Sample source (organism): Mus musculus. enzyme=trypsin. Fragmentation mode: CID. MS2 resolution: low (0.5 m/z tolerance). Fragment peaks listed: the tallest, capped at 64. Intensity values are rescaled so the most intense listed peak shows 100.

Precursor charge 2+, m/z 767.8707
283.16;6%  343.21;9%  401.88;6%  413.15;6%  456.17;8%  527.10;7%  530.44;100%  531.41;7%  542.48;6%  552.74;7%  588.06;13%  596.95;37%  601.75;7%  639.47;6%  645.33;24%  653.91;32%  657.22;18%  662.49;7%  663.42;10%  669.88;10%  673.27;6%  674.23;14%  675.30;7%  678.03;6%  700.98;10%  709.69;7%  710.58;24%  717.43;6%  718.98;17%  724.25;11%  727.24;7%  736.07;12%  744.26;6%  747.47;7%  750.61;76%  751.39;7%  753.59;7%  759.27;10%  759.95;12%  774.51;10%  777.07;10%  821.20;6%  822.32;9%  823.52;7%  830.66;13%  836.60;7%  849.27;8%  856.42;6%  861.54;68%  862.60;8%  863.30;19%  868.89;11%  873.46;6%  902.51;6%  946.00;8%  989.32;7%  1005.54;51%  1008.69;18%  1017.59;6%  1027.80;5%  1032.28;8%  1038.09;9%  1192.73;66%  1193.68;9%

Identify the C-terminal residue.
K, that is, lysine.

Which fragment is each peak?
[(343.21, "b3"), (530.44, "y3"), (531.41, "y3 isotope"), (588.06, "y9-H2O++"), (596.95, "y9++"), (645.33, "y4"), (653.91, "y10++"), (657.22, "b6-NH3"), (674.23, "b6"), (675.30, "b6 isotope"), (744.26, "b7-NH3"), (759.27, "p-H2O++"), (774.51, "y5"), (861.54, "y6"), (862.60, "y6 isotope"), (873.46, "b8-NH3"), (1005.54, "b9"), (1008.69, "y7"), (1192.73, "y9"), (1193.68, "y9 isotope")]

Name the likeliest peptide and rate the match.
{"NNNPSFSEDPGK[TMT6plex]": "99%"}

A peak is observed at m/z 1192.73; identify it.
The ion at m/z 1192.73 is y9, corresponding to the last 9 residues (PSFSEDPGK), charge 1+.

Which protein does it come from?
Gag-Pol polyprotein (gag-pro-pol, G4V4Z1), residues 238 to 249; the same sequence is also encoded elsewhere (other genes: 14).

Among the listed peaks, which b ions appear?
b3, b6 and b9.